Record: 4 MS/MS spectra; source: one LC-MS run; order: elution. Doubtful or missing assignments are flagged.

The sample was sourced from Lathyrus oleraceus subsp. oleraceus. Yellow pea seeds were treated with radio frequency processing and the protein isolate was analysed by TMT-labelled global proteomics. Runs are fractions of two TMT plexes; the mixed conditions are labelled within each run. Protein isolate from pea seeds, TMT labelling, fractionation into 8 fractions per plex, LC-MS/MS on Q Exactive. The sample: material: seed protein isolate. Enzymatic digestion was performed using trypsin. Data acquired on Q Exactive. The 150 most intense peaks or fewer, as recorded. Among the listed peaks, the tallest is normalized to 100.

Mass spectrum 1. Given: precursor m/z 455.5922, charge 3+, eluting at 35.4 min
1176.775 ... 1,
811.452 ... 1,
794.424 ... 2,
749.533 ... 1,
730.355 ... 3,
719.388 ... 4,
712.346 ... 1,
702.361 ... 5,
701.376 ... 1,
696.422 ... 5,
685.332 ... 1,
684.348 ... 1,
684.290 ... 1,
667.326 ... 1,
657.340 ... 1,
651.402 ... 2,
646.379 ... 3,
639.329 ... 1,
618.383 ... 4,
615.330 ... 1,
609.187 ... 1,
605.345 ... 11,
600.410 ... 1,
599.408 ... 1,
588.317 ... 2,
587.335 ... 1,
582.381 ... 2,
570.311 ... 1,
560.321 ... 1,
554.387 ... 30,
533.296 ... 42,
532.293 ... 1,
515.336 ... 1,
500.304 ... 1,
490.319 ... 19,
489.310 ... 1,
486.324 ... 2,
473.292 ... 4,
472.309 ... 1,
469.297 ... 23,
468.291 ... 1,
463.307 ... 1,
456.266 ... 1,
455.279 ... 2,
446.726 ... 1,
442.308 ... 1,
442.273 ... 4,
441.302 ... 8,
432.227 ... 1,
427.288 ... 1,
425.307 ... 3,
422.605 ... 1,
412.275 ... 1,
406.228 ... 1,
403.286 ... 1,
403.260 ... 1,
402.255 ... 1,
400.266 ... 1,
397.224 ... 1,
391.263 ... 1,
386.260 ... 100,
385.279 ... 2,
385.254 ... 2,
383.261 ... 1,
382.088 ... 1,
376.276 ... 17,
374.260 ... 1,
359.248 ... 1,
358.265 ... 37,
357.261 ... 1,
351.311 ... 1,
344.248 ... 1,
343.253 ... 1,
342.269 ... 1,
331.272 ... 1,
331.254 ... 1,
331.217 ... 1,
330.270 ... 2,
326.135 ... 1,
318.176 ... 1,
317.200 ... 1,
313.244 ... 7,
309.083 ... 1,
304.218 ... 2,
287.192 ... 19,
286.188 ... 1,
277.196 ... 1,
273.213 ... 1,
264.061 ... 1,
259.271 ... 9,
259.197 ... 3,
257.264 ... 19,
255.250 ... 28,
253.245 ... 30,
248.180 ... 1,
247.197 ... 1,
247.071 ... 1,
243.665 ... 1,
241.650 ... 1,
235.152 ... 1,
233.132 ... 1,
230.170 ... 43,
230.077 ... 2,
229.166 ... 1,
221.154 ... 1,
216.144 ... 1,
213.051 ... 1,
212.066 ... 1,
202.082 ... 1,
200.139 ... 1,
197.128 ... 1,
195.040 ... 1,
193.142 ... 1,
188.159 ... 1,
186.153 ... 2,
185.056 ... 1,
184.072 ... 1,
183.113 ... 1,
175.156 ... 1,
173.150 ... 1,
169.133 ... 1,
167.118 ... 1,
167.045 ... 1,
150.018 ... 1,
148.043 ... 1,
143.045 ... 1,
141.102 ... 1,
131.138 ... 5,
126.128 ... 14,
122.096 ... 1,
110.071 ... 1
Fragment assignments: y1 376.276, y2 490.319, y3 605.345, y4 719.388, b1 287.192, b2 386.260, b3 533.296, b4 646.379, y1-NH3 359.248, y2-H2O 472.309, y2-NH3 473.292, y3-H2O 587.335, y3-NH3 588.317, y4-H2O 701.376, y4-NH3 702.361, b3-CH4SO 469.297, b4-CH4SO 582.381, b5-CH4SO 696.422, b6-CH4SO 811.452, a1 259.197, a2 358.265, a4 618.383, int(ND-CO) 202.082, int(ND) 230.077, whole tag 230.170, tag reporter 126.128, tag reporter 131.138
Candidate sequences:
#1 (tmt)-GVM(ox)LNDNK(tmt): about even
#2 (tmt)-GVM(ox)INDNK(tmt): about even
Mass alone cannot separate the I and L versions.

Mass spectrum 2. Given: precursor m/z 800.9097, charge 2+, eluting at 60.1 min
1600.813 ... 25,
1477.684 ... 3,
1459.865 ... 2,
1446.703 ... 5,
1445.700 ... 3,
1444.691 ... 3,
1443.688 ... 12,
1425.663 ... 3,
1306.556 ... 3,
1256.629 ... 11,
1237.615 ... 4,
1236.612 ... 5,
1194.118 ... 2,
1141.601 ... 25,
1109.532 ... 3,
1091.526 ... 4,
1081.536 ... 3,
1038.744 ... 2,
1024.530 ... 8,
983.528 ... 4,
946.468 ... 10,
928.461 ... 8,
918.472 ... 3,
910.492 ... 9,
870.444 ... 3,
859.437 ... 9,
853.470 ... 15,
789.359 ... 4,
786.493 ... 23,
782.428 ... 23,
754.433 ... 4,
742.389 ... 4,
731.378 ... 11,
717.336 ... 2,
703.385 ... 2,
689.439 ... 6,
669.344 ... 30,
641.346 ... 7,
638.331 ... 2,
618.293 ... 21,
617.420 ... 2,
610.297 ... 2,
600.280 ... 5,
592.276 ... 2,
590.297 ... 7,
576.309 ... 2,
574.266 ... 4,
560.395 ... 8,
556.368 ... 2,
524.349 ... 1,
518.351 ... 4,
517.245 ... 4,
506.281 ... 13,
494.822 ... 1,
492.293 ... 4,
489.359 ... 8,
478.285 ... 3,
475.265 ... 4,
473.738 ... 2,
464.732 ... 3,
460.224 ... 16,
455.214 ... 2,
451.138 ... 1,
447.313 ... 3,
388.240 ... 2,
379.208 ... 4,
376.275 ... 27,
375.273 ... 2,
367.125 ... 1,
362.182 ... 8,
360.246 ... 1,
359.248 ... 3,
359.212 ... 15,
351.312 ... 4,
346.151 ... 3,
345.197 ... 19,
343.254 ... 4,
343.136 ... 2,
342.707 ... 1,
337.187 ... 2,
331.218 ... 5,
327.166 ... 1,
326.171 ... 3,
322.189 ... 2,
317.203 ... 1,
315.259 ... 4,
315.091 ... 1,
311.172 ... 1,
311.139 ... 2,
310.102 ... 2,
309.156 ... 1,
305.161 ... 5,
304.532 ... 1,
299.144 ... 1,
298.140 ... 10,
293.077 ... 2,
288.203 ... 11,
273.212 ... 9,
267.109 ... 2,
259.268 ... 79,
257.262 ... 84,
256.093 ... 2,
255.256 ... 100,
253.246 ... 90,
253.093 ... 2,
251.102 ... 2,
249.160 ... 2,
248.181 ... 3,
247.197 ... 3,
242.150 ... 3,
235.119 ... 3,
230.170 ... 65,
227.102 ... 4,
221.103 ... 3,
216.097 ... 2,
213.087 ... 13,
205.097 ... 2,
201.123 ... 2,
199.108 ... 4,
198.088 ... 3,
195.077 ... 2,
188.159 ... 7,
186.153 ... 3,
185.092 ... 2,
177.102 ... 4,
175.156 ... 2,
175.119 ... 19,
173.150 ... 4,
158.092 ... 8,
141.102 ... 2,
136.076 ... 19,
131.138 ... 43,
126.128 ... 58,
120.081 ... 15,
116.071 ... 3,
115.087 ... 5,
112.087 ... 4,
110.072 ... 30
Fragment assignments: y1 175.119, y2 322.189, y3 379.208, y4 492.293, y6 742.389, y7 870.444, y8 983.528, y10 1141.601, y11 1256.629, b1 345.197, b2 460.224, b3 517.245, b4 618.293, b5 731.378, b6 859.437, b7 946.468, b8 1109.532, y1-NH3 158.092, y2-NH3 305.161, y3-NH3 362.182, y4-NH3 475.265, y5-NH3 638.331, b4-H2O 600.280, b7-H2O 928.461, b8-H2O 1091.526, a1 317.203, a4 590.297, a5 703.385, a7 918.472, a8 1081.536, precursor 1600.813, Imm-R-NH3 112.087, Imm-F 120.081, Imm-Y 136.076, whole tag 230.170, tag reporter 126.128, tag reporter 131.138
Candidate sequences:
#1 (tmt)-DDGTLQSYIGFR: almost certain
Elemental formula: C68[13C]4H110N17[15N]O23
Monoisotopic mass: 1599.8096 Da
Matched intensity: 35%
Cleavages seen: 11 of 11
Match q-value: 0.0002

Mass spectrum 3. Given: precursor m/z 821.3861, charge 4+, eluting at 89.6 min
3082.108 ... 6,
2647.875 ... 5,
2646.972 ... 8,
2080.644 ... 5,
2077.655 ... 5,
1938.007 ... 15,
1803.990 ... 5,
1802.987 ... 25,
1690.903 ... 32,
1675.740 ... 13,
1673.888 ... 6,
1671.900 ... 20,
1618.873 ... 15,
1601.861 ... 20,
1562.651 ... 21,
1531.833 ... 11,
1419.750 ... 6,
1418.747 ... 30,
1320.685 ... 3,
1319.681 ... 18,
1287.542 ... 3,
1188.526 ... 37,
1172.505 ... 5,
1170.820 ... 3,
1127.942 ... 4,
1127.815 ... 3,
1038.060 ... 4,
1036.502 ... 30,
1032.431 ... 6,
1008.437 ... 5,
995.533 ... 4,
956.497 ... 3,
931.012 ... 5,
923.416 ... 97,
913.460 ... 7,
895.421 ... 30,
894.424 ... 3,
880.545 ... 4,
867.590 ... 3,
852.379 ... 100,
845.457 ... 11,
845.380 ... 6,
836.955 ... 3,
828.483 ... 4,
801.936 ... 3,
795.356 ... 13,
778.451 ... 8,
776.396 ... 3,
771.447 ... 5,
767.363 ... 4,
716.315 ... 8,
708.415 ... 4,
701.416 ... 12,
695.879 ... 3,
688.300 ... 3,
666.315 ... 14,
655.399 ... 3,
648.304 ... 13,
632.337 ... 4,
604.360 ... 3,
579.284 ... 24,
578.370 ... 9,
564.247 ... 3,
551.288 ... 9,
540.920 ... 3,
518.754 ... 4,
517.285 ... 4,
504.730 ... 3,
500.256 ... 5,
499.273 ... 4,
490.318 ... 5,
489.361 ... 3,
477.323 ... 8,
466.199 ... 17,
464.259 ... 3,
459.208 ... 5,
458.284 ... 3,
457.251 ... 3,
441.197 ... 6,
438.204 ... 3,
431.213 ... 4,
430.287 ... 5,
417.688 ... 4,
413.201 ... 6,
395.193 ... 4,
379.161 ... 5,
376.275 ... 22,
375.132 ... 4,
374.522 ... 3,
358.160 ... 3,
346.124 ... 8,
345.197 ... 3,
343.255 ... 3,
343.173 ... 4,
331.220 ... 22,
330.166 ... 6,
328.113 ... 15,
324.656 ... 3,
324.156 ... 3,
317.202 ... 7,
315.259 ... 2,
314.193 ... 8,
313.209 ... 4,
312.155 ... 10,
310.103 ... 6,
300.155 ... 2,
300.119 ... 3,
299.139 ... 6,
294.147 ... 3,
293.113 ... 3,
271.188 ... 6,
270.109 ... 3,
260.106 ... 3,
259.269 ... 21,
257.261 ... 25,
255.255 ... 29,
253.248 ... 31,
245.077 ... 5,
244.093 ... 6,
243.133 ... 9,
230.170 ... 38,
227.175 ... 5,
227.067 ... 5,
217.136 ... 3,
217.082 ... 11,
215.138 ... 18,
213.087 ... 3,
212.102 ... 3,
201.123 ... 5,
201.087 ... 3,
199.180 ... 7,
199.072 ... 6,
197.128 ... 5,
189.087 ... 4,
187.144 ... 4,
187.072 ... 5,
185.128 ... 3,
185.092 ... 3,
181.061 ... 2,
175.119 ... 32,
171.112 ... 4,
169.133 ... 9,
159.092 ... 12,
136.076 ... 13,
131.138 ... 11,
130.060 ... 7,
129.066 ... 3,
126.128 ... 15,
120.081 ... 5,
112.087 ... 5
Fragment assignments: y1 175.119, y2 331.220, y4 517.285, y9 1188.526, y12++ 716.315, y13 1562.651, y14 1675.740, b1 317.202, b2 466.199, b3 579.284, b4 666.315, b5 795.356, b6 852.379, b7 923.416, b8 1036.502, y2-H2O 313.209, y2-NH3 314.193, y4-H2O 499.273, y4-NH3 500.256, y7-NH3 845.380, y8-NH3 1008.437, b4-H2O 648.304, a2 438.204, a3 551.288, a5 767.363, a7 895.421, int(GAD) 244.093, int(MGA) 260.106, int(ISE-H2O) 312.155, int(EDT-H2O) 328.113, int(ISE) 330.166, int(ADR) 343.173, int(EDT) 346.124, int(IED) 358.160, int(MGAD) 375.132, int(IEDT) 459.208, Imm-R-NH3 112.087, Imm-Y 136.076, whole tag 230.170, tag reporter 126.128, tag reporter 131.138
Candidate sequences:
#1 [+229.1629]-SC[+45.9877]ISEGAIIEDTLLMGADYYETDADRR: highly likely

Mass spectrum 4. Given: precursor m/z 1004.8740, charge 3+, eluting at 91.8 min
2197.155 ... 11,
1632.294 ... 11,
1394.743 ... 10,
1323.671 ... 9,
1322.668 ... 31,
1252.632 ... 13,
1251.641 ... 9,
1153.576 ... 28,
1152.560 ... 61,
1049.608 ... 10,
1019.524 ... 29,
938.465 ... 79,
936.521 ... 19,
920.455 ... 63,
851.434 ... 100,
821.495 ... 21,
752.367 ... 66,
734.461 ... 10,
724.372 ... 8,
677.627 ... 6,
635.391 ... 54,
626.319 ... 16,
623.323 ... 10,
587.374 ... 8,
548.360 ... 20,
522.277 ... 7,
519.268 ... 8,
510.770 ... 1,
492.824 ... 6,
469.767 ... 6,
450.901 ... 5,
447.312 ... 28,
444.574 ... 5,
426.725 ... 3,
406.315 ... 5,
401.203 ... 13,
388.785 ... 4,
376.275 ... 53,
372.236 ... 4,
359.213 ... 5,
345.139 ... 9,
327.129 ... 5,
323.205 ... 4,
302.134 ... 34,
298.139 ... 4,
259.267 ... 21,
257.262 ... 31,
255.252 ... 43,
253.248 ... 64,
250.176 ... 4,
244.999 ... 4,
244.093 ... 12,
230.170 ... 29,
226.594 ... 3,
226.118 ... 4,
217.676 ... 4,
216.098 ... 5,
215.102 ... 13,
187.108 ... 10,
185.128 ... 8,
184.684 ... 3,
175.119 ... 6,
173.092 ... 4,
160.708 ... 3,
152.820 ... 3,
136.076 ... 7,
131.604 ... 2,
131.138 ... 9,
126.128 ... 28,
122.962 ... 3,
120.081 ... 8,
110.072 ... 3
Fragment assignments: y1 376.275, y2 447.312, y3 548.360, y4 635.391, y5 734.461, y6 821.495, y7 936.521, y8 1049.608, b1 359.213, b2 522.277, b3 623.323, b4 752.367, b5 851.434, b6 938.465, b8 1152.560, b9 1251.641, b10 1322.668, y12-NH3++ 724.372, b6-H2O 920.455, b7-H2O 1019.524, int(AT) 173.092, int(AL) 185.128, int(VS) 187.108, int(VD) 215.102, int(TN) 216.098, int(NE) 244.093, int(SVD) 302.134, int(TNE-H2O) 327.129, int(TNE) 345.139, int(VSVD) 401.203, Imm-Y 136.076, whole tag 230.170, tag reporter 126.128, tag reporter 131.138, b10 M+1 1323.671
Candidate sequences:
#1 (tmt)-EYTEVSVDVALLATNELDSVSTAK(tmt): almost certain
Elemental formula: C126[13C]8H220N28[15N]2O47
Monoisotopic mass: 3011.5956 Da
Matched intensity: 70%
Cleavages seen: 17 of 23
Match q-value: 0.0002